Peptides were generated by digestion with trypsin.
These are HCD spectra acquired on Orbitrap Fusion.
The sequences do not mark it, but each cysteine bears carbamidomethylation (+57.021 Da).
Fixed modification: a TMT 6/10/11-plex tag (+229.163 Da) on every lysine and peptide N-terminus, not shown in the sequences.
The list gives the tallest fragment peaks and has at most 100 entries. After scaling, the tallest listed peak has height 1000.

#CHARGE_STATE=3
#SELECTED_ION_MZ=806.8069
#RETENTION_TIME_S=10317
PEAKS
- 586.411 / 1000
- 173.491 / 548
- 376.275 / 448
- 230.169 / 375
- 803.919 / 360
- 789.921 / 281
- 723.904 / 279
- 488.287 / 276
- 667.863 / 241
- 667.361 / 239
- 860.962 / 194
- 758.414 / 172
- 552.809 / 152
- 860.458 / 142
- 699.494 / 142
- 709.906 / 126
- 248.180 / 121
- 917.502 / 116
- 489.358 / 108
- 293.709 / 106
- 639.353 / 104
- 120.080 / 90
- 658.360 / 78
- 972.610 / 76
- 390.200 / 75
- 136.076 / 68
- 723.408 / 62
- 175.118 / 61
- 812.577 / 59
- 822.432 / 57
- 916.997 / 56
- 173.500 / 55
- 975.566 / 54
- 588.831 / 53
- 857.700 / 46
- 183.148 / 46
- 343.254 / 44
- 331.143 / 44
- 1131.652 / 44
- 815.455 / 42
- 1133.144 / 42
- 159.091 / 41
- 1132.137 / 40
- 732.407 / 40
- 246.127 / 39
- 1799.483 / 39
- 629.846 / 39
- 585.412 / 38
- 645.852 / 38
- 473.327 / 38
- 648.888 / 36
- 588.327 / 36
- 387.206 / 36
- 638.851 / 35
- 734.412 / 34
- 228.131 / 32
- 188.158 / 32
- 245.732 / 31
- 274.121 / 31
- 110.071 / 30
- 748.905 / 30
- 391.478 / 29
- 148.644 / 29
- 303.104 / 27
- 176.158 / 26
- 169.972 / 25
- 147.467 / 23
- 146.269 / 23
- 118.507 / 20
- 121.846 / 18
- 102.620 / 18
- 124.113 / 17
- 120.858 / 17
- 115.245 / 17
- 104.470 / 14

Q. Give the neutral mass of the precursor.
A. 2417.399 Da; that is (m/z − 1.00728) times 3.

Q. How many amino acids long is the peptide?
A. Number of residues: 15.

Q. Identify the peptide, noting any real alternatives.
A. CIKDEATGLCLLPLK
Match probability: 0.99

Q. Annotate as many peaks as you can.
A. whole tag (230.169), internal-LC-CO (246.127), internal-LC (274.121), y3++ (293.709), internal-GLC (331.143), y1 (376.275), internal-LCL (387.206), b1 (390.200), b4++ (488.287), y2 (489.358), b5++ (552.809), y3 (586.411), b6++ (588.327), b7-H2O++ (629.846), b7++ (638.851), b8-H2O++ (658.360), b8++ (667.361), b8++ iso1 (667.863), y4 (699.494), b9++ (723.904), b10++ (803.919), y5 (812.577), b11++ (860.458), b11++ iso1 (860.962), b12++ (916.997), b12++ iso1 (917.502), y6 (972.610), b4 (975.566)

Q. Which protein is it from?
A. Desmoplakin (A0A480EUM4), residues 2442 to 2456; the same sequence is also encoded elsewhere (other genes: 7).

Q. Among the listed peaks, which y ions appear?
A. y1, y2, y3, y4, y5 and y6.